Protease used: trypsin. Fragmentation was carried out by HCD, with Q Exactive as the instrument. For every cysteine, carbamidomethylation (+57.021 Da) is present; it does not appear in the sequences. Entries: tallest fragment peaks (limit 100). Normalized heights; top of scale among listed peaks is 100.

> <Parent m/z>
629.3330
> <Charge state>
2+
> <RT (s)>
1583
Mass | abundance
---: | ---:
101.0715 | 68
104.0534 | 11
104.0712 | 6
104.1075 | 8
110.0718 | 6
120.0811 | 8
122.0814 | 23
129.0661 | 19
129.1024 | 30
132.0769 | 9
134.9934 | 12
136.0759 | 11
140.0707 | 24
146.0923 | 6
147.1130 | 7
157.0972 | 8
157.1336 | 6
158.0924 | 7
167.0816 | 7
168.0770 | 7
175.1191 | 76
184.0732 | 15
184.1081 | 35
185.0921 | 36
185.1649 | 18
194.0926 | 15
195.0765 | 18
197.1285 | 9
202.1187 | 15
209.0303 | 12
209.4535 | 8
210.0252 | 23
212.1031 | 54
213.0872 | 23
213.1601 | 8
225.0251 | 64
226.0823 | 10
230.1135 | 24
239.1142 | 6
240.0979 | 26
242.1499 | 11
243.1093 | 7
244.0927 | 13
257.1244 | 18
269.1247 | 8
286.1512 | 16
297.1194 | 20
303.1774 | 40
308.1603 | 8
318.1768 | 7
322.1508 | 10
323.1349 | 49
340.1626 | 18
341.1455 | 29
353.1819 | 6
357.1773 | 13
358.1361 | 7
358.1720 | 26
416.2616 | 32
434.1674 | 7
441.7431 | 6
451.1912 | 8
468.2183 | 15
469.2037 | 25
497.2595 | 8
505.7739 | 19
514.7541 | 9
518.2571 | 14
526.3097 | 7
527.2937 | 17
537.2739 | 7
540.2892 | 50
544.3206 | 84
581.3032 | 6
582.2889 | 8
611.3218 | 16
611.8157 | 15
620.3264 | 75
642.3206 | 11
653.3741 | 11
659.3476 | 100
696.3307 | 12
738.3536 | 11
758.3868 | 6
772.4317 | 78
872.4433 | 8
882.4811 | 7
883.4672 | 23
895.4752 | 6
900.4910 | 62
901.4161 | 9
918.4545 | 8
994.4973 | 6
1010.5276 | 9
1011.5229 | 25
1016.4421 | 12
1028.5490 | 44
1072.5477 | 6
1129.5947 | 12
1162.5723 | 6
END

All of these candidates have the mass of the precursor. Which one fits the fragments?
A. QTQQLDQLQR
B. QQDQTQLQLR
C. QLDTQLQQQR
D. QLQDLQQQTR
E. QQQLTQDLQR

Option A, QTQQLDQLQR.

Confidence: 0.99
Marked peaks:
ion	m/z
y5+	659.3476
y4+	544.3206
y6+	772.4317
y1+	175.1191
parent-H2O++	620.3264
a1+	101.0715
y7+	900.4910
b2-H2O+	212.1031
y8+	1028.5490
y2+	303.1774
y3+	416.2616
b3-NH3+	341.1455
b3+	358.1720
y8-NH3+	1011.5229
b4-NH3+	469.2037
b2+	230.1135
y7-NH3+	883.4672
b2-NH3+	213.0872
y8-H2O++	505.7739
b3-H2O+	340.1626
int QQ	257.1244
y4-NH3+	527.2937
y2-NH3+	286.1512
b4-H2O+	468.2183
a2+	202.1187
int DQ	244.0927
int QLD	357.1773
y9+	1129.5947
b6-H2O+	696.3307
int QL	242.1499
y5-NH3+	642.3206
b5-NH3+	582.2889
y1-NH3+	158.0924
y4-H2O+	526.3097
y7-H2O+	882.4811
y7-H2O++	441.7431
b5-H2O+	581.3032